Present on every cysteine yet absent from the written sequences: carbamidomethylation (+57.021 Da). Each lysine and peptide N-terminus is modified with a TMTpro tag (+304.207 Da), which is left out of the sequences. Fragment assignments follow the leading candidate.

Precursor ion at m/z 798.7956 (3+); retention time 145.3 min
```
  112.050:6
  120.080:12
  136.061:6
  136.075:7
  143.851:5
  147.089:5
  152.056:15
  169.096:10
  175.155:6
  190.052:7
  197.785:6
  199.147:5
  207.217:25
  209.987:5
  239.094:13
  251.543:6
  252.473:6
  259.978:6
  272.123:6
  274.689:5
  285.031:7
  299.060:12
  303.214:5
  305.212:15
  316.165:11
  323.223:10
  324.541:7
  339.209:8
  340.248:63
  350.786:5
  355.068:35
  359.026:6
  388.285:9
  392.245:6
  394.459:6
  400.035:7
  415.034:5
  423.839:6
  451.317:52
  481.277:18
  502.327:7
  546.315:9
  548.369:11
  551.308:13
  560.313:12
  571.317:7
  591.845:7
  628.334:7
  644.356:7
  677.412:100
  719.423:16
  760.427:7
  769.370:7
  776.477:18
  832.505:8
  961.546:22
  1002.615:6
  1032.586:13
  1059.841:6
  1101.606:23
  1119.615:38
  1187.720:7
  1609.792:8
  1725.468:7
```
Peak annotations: y1 at 451.317, y3 at 677.412, y3^2 at 339.209, y4 at 776.477, b4 at 719.423, b5 at 832.505, b6 at 961.546, b7 at 1032.586, b8 at 1119.615, b8-18 at 1101.606, internal-PAF at 316.165, Imm-F at 120.080, tag ion at 305.212
Proposed peptide: VSVQ(+0.98)LEASPAFLAVPEK
Match confidence: 0.95
Mods: deamidation on Q4
Error: -2.2 ppm
Share of listed intensity explained: 41%
Observed mass: 2393.365 Da

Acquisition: Sample details: fraction: 1. Protein cleavage by trypsin. The peptide ions were fragmented by HCD.